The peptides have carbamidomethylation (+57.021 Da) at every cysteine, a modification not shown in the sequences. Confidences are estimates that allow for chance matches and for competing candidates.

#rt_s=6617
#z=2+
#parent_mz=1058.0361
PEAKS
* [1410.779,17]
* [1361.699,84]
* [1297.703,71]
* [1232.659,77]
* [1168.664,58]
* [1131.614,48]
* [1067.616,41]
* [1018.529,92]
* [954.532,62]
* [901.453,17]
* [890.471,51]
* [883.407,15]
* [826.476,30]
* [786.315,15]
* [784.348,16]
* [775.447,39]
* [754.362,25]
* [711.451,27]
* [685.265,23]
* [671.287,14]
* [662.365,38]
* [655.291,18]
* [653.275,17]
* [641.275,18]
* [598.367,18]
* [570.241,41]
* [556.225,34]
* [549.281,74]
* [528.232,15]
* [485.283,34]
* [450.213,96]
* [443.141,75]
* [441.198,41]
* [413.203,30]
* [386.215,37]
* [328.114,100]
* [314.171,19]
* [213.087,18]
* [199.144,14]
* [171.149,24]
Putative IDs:
1. VVDPDDIETLQDLIVGAM[+15.9949]R (prob. 0.99)
PTMs: oxidation on M18 | Elemental formula: C90H151N23O33S | Calculated mass: 2114.0565 Da | Precursor error: +0.5 ppm | Share of listed intensity explained: 88% | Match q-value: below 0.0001 | Taxon: Mycobacterium tuberculosis | Measured neutral mass: 2114.058 Da
Assignments: 328.114 internal DPD, 450.213 y4, 1018.529 y9, 1361.699 y12, 1232.659 y11, 443.141 internal DPDD, 549.281 y5, 1297.703 y12-CH4SO, 954.532 y9-CH4SO, 1168.664 y11-CH4SO, 890.471 y8, 1131.614 y10, 441.198 internal PDDI, 1067.616 y10-CH4SO, 570.241 internal PDDIE, 775.447 y7, 662.365 y6, 386.215 y4-CH4SO, 485.283 y5-CH4SO, 826.476 y8-CH4SO, 711.451 y7-CH4SO, 754.362 b7, 171.149 a2, 314.171 b3, 598.367 y6-CH4SO, 641.275 b6, 213.087 internal DP, 901.453 y16^2, 883.407 b8, 671.287 internal PDDIET, 199.144 b2

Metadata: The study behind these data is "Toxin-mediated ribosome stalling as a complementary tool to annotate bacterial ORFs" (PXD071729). Source organism: Mycobacterium tuberculosis H37Rv. Enzyme: trypsin. What were the spectra measured on? Orbitrap Eclipse.